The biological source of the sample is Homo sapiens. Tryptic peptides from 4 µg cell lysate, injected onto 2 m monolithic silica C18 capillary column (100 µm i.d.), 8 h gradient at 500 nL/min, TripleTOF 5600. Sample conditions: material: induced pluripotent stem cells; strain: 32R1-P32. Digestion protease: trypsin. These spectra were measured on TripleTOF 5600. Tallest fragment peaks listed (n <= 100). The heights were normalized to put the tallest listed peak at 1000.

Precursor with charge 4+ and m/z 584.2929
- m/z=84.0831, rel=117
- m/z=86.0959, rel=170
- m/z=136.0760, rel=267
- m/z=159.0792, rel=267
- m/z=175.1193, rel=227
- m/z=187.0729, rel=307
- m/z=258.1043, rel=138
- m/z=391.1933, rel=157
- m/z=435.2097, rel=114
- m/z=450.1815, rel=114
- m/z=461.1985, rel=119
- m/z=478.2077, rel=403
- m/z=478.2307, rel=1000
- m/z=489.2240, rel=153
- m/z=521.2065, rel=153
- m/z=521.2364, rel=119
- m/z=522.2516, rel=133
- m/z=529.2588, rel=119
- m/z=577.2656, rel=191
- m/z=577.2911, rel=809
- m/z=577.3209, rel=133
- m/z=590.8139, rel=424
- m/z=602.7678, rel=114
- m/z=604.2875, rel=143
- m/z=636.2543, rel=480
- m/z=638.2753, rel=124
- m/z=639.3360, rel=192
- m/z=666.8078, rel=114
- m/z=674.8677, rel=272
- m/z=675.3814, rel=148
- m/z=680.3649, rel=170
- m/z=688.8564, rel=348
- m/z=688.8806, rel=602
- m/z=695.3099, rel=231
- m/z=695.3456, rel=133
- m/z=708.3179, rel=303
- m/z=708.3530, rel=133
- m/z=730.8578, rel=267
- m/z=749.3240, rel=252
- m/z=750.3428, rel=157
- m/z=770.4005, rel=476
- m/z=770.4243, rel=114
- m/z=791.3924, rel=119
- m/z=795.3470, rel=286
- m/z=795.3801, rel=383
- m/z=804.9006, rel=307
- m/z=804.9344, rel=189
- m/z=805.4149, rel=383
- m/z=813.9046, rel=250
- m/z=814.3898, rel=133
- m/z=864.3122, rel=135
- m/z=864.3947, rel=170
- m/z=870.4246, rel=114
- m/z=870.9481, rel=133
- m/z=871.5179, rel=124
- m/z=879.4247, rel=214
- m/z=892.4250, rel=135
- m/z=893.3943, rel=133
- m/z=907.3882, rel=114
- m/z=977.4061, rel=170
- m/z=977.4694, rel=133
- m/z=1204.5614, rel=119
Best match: KPVVTFQAHDGPVYSMVSTDR
Estimated confidence: firm
Elemental formula: C103H160N28O32S
Theoretical neutral mass: 2333.1474 Da
Error: -2.1 ppm
Explained intensity: 45%
Cleavages seen: 10 of 20
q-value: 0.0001
Measured neutral mass: 2333.142 Da
Order not shown by the fragments: K1-A8, H9-G11, T19-D20
What each peak is: 175.1193: y1 | 391.1933: y3 | 478.2307: y4 | 577.2911: y5 | 795.3801: y7 | 529.2588: y9²⁺ | 871.5179: b8 | 590.8139: b11²⁺ | 639.3360: b12²⁺ | 688.8806: b13²⁺ | 770.4005: b14²⁺ | 813.9046: b15²⁺ | 879.4247: b16²⁺ | 461.1985: y4-NH3 | 680.3649: b13-NH3²⁺ | 804.9006: b15-H2O²⁺ | 805.4149: b15-NH3²⁺ | 870.4246: b16-H2O²⁺ | 136.0760: immonium Y